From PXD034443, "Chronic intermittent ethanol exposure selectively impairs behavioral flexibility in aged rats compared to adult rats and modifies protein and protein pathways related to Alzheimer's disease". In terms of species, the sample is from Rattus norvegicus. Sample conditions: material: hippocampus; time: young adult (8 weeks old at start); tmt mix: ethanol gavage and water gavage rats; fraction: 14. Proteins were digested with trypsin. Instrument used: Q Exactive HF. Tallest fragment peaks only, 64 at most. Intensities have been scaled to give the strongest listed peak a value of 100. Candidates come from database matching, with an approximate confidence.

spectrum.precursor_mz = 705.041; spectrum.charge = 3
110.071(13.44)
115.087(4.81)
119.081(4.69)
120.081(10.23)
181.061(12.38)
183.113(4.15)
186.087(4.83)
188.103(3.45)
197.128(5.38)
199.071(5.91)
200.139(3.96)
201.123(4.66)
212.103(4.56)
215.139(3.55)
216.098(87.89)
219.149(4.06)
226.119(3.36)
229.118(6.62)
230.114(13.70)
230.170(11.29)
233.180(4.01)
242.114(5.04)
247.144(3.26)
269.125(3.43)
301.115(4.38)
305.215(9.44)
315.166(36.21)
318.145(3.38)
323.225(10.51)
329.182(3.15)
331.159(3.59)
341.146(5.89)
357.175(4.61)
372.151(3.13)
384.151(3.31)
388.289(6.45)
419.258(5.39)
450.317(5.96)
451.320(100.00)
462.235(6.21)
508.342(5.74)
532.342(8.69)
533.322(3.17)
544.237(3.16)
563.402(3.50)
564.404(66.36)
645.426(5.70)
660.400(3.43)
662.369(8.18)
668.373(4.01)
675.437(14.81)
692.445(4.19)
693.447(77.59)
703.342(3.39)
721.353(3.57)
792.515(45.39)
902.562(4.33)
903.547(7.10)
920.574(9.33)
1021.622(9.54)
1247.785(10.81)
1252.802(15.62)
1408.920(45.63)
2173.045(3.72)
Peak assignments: 451.32 y(1); 564.40 y(2); 693.45 y(3); 792.52 y(4); 920.57 y(5); 1021.62 y(6); 216.10 b(2); 315.17 b(3); 462.24 b(4); 721.35 b(7); 675.44 y(3)-H2O; 902.56 y(5)-H2O; 903.55 y(5)-NH3; 199.07 b(2)-NH3; 703.34 b(7)-H2O; 188.10 a(2); 186.09 GQ internal; 201.12 VE-CO internal; 212.10 QT-H2O internal; 219.15 VF-CO internal; 229.12 VE internal; 230.11 QT internal; 247.14 VF internal; 301.12 DGQ internal; 329.18 TQV internal; 331.16 STAA internal; 357.18 QVE internal; 372.15 ADGQ internal; 120.08 imm F; 305.22 cleaved tag
Match: SQVFSTAADGQTQVEIK(+304.21)
Confidence: 99%
Modified residues: a TMTpro tag on K17
Calculated monoisotopic mass: 2112.1024 Da
Share of listed intensity explained: 70%
Bonds covered: 10 of 16
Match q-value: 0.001
Source protein: Stress-70 protein, mitochondrial (Hspa9, P48721)
Residues: 469-485
Taxon: Rattus norvegicus
Stretches of unproven order: S1-Q2, S5-A7, A8-Q11